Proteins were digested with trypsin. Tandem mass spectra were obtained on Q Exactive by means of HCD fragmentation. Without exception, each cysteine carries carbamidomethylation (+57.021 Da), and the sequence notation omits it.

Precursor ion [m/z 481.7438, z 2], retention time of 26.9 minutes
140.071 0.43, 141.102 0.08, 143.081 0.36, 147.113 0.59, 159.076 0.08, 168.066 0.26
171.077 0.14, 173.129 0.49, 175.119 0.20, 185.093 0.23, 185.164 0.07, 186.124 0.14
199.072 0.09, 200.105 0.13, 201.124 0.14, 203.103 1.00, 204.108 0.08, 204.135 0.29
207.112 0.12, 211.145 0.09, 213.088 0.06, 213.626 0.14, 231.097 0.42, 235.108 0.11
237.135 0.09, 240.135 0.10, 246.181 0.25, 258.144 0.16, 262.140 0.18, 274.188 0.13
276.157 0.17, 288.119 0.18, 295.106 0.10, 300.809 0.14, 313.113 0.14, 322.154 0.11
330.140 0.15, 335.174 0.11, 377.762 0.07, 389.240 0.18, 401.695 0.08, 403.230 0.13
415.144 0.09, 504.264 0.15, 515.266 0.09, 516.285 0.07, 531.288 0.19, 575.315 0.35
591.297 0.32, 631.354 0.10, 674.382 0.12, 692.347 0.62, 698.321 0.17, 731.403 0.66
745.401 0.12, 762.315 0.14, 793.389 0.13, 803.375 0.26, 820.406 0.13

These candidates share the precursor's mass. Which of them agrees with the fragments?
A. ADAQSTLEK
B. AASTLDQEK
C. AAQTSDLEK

Answer: C
The matched b and y ions number 3 for A, 4 for B and 8 for C.

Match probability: 99%
Labelled peaks: 147.113 [y1 +K]; 276.157 [y2 +E]; 389.240 [y3 +L]; 504.264 [y4 +D]; 591.297 [y5 +S]; 692.347 [y6 +T]; 820.406 [y7 +Q]; 143.081 [b2 +AA]; 258.144 [y2-H2O]; 803.375 [y7-NH3]; 401.695 [y7-H2O^2+]